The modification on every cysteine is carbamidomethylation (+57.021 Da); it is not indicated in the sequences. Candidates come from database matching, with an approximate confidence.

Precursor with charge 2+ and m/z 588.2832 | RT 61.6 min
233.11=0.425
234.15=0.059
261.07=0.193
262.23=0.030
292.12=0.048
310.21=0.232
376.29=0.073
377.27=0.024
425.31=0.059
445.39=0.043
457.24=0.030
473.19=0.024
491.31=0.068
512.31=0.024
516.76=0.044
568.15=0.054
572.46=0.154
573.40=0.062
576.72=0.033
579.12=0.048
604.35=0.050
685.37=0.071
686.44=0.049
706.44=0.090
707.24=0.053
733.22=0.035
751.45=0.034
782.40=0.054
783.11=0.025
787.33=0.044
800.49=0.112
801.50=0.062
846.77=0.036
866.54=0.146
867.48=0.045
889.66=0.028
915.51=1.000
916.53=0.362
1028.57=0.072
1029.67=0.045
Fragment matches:
a2	233.11
b2	261.07
y2	310.21
b3	376.29
b3 13C	377.27
y3	425.31
b4-H2O	473.19
b4	491.31
y4	572.46
y4 13C	573.40
b5	604.35
y5	685.37
b6	751.45
y6-H2O	782.40
y6	800.49
y6 13C	801.50
b7	866.54
b7 13C	867.48
y7	915.51
y7 13C	916.53
y8	1028.57
Interpretation: FLDDLFDYK
Confidence: secure, 99%
Mods: none; Monoisotopic mass: 1174.5546 Da; Precursor mass error: -2.4 ppm; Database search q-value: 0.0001; Protein match: Uncharacterized protein (Tb07.28B13.610, Q57WG1); Location: 164-172; Protein's organism: Trypanosoma brucei; Measured neutral mass: 1174.552 Da; Order taken from the database: Y8-K9

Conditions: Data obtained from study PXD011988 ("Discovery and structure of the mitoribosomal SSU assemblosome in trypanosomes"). The sample derives from Trypanosoma brucei brucei TREU927. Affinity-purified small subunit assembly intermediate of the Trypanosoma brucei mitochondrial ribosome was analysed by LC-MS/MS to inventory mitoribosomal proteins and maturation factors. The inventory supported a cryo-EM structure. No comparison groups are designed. Experimental condition: strain: TREU927; material: affinity-purified mitoribosomal small subunit assembly intermediate. Protein cleavage by trypsin. Source instrument: LTQ Orbitrap Elite. Fragment tolerance: 0.5 m/z.